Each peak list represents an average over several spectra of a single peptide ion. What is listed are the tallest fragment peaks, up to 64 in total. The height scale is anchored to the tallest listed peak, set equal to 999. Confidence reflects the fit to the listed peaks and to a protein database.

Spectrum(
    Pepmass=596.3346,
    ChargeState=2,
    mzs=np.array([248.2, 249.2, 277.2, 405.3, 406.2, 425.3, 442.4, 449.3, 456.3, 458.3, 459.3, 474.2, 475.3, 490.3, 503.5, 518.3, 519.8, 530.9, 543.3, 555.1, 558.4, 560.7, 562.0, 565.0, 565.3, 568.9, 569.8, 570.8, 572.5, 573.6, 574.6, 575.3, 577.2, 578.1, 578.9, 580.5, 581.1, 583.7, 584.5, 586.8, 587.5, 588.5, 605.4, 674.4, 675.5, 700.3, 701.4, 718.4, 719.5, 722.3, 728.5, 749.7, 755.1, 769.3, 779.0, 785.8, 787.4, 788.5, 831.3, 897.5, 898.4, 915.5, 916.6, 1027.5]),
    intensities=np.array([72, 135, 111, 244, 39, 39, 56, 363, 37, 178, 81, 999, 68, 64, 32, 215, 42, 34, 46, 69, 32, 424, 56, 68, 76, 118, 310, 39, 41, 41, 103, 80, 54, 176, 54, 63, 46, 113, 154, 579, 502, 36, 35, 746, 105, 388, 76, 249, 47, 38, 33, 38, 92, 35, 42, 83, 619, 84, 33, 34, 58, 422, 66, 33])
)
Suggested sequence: YLQISIPETK, almost certain
Modified residues: none
Calculated mass: 1190.6547 Da
Residues whose order the peaks leave open: Y1-L2, P7-E8, T9-K10
What each peak is:
- 474.2: y4
- 674.4: y6
- 787.4: y7
- 587.5: precursor-18^2
- 915.5: y8
- 718.4: b6
- 405.3: b3
- 518.3: b4
- 458.3: y8^2
- 249.2: a2
- 277.2: b2
- 675.5: y6+i
- 788.5: y7+i
- 248.2: y2
- 475.3: y4+i
- 490.3: a4
- 898.4: y8-17
- 719.5: b6+i
- 406.2: b3+i
- 456.3: y4-18
- 605.4: b5
- 897.5: y8-18
- 1027.5: b9-18

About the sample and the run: Organism of origin: Schizosaccharomyces pombe. Fragmentation = CID. The fragment scans are low resolution (about ±0.5 m/z).